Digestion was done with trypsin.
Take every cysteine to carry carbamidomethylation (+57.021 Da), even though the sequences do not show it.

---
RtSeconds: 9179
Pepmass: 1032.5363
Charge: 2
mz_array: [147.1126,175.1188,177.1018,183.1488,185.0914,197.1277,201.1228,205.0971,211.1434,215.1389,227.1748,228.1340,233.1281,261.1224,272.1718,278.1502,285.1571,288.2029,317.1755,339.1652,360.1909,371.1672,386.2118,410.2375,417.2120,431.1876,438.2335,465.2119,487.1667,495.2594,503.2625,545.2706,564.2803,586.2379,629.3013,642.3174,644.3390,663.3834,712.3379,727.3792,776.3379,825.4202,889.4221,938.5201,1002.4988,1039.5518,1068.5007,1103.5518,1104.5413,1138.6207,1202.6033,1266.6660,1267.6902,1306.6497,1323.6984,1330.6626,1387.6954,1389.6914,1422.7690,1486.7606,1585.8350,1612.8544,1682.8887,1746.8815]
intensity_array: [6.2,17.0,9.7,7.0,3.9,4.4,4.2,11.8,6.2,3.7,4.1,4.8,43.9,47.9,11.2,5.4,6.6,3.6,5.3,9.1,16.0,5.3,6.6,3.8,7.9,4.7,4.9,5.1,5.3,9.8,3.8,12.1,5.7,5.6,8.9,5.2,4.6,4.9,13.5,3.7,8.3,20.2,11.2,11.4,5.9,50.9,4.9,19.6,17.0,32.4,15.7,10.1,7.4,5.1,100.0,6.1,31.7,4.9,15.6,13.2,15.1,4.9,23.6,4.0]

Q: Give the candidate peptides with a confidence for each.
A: GFIPYVGQVTIIM[Oxidation]NENPR - 99%

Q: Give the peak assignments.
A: 1323.6984 (y12-CH4SO), 1039.5518 (y9-CH4SO), 1138.6207 (y10-CH4SO), 1387.6954 (y12), 1682.8887 (y15-CH4SO), 825.4202 (y14++), 1103.5518 (y9), 175.1188 (y1), 360.1909 (PYV internal), 1202.6033 (y10), 1422.7690 (y13-CH4SO), 1585.8350 (y14-CH4SO), 712.3379 (y6-CH4SO), 1486.7606 (y13), 545.2706 (PYVGQ internal), 205.0971 (b2), 272.1718 (y2), 889.4221 (y7), 177.1018 (a2), 629.3013 (y5), 776.3379 (y6), 417.2120 (PYVG internal), 386.2118 (y3), 285.1571 (VGQ internal), 1330.6626 (y11), 1002.4988 (y8), 644.3390 (PYVGQV internal), 1746.8815 (y15)

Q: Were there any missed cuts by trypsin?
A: None.

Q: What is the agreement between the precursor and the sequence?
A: The computed m/z is 1032.5328; the error is therefore +3.4 ppm.

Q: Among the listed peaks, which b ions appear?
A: b2.